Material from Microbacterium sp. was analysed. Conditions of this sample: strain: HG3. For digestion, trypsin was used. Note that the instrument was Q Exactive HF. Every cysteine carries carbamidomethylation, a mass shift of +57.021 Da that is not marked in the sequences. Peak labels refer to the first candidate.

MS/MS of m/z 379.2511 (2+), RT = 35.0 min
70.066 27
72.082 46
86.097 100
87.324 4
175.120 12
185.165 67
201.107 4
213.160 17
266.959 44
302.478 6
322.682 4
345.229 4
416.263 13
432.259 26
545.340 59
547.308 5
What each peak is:
mz,ion
86.097,immonium L/I
185.165,a_2
545.340,y_5
72.082,immonium V
432.259,y_4
213.160,b_2
175.120,y_1
345.229,y_3
Assignment: VIISGLR
How sure: highly likely, 95%
Competing matches: n/a
PTMs: none
Calculated mass: 756.4858 Da
Intensity explained: 76%
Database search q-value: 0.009
Neutral mass: 756.488 Da
Order not fixed by the main ion series: V1-I2, G5-L6